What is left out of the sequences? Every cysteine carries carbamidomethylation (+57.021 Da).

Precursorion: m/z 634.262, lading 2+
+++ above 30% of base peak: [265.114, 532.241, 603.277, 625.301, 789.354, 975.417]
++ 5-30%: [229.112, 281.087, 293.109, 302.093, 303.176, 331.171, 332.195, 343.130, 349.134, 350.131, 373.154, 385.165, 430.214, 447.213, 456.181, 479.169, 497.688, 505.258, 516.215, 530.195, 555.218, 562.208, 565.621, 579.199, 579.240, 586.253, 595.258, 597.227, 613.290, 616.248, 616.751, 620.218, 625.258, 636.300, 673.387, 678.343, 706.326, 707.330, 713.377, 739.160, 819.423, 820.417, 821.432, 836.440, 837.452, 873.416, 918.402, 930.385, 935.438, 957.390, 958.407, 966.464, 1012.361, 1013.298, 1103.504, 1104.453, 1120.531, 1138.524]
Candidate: YEGEWANDQR (99%)
PTMs: none | Calculated monoisotopic mass: 1266.5265 Da | Intensity explained: 48% | Bond coverage: 7 of 9 | Order not fixed by the main ion series: N7-D8, Q9-R10
Ion assignments:
265.114,a2
293.109,b2
303.176,y2
350.131,b3
479.169,b4
532.241,y4
586.253,y5-NH3
603.277,y5
625.258,precursor-H2O(2+)
789.354,y6
918.402,y7
975.417,y8
1104.453,y9

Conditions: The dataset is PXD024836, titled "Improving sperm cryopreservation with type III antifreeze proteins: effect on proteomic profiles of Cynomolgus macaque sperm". Conditions of this sample: organism: Macaca fascicularis; material: sperm. Digest: trypsin. The peptides were measured on timsTOF Pro.